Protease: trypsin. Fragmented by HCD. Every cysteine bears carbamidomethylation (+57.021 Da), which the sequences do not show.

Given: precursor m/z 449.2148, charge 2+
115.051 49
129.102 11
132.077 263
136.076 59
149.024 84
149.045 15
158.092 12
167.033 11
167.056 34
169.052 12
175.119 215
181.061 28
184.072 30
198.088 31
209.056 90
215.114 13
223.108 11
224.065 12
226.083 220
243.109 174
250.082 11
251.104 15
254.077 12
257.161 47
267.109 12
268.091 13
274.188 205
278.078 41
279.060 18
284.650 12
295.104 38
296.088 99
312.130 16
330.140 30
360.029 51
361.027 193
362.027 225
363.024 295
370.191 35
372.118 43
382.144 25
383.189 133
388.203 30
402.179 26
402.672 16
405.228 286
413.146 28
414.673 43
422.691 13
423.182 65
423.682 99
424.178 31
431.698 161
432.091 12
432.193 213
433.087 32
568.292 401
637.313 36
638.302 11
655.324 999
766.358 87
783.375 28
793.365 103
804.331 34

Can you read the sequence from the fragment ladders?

The neutral mass is 896.415 Da for the 2+ precursor at m/z 449.2148.

The y-ion series, read from the C-terminus, with a start of 19.018 (water plus a proton):
y1 175.119: +156.101 = R
y2 274.188: +99.069 = V
y3 405.228: +131.040 = M
y4 568.292: +163.064 = Y
y5 655.324: +87.032 = S
y6 783.375: +128.051 = Q
Gap between the last y ion and the whole peptide (MH+): 114.05 = N

b series read N-terminus first; origin at a proton (1.007):
b2 243.109: +242.102 = maybe N + Q; order not shown
b3 330.140: +87.031 = S

Match: NQSYMVR, calculated mass 896.417 Da.

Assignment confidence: 99%
Annotation: {"136.076": "imm(Y)", "158.092": "y1-NH3", "175.119": "y1", "215.114": "a2", "223.108": "internal-SY-CO", "226.083": "b2-NH3", "243.109": "b2", "251.104": "internal-SY", "257.161": "y2-NH3", "274.188": "y2", "284.650": "y4++", "312.130": "b3-H2O", "330.140": "b3", "382.144": "internal-SYM", "383.189": "y6-H2O++", "388.203": "y3-NH3", "405.228": "y3", "568.292": "y4", "637.313": "y5-H2O", "638.302": "y5-NH3", "655.324": "y5", "766.358": "y6-NH3", "783.375": "y6"}